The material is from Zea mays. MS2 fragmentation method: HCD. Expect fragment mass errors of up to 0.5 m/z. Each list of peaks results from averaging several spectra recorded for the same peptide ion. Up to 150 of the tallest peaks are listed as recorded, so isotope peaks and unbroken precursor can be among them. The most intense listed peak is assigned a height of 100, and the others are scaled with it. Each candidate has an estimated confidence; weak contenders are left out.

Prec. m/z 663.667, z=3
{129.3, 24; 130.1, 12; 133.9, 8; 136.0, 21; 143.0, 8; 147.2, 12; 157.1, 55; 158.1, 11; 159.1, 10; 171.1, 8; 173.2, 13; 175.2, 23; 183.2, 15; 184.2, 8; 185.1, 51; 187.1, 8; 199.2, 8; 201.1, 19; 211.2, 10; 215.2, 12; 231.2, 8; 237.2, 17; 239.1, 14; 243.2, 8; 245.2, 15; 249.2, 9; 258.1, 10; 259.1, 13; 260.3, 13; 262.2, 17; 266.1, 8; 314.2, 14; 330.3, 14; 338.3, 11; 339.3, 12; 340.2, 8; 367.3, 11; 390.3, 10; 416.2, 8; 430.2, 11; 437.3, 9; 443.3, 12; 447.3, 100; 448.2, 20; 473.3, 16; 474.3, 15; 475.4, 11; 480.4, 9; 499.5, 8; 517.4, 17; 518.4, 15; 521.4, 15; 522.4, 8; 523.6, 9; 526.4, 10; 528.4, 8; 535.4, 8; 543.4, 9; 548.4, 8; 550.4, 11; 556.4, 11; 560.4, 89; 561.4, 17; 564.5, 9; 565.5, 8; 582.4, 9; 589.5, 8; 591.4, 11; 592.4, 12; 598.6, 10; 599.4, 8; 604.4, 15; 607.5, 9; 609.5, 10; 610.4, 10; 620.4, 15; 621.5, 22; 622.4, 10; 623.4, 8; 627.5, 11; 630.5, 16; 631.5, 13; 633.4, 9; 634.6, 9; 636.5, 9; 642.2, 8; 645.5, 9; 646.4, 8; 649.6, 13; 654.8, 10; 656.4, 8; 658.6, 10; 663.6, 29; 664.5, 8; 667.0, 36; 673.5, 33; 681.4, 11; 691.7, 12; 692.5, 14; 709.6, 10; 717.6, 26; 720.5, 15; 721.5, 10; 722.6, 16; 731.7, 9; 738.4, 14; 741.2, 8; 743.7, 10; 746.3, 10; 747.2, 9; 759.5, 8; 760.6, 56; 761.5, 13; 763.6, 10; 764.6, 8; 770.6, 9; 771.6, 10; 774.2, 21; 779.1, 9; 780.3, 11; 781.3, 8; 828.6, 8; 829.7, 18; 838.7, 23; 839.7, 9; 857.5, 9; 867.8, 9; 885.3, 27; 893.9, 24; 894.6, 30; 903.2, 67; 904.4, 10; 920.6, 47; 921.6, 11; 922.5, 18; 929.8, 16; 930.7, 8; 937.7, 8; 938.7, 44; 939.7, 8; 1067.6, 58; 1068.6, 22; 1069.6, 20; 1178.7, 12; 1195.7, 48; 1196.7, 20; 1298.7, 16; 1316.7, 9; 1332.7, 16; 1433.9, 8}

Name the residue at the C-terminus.
Arginine (R)

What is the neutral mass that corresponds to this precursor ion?
1987.979 Da, calculated as (m/z − 1.00728) × 3.

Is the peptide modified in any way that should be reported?
Yes, it bears carbamidomethylation on C10.

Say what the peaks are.
157.1 = a2 or y1-H2O | 175.2 = y1 | 185.1 = b2 | 245.2 = y2-NH3 | 262.2 = y2 | 314.2 = b3 | 390.3 = y3 | 443.3 = b4 | 447.3 = y4 | 448.2 = y4 isotope | 528.4 = a5 | 535.4 = b9++ | 556.4 = b5 | 560.4 = y5 | 561.4 = y5 isotope | 589.5 = y10-H2O++ | 598.6 = y10++ | 656.4 = y6-NH3 | 667.0 = y11++ | 673.5 = y6 | 717.6 = y12++ | 760.6 = y7 | 761.5 = y7 isotope | 774.2 = y13++ | 838.7 = y14++ | 903.2 = y15++ | 920.6 = y8 | 921.6 = y8 isotope | 922.5 = b8 | 938.7 = y16++ | 1067.6 = y9 | 1068.6 = y9 isotope | 1195.7 = y10 | 1196.7 = y10 isotope | 1316.7 = b11 | 1332.7 = y11 | 1433.9 = y12

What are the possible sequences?
LAEELTHQFC[Carbamidomethyl]SLLGQSR (99%)

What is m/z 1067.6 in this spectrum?
The peak at m/z 1067.6 belongs to y9, i.e. the last 9 residues (FCSLLGQSR), charge 1+.

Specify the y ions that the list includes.
y1, y2, y3, y4, y5, y6, y7, y8, y9, y10, y11, y12, y13, y14, y15 and y16.

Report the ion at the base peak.
At m/z 447.3 the ion is y4, which denotes the last 4 residues (GQSR), charge 1+.

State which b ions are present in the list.
b2, b3, b4, b5, b8, b9 and b11.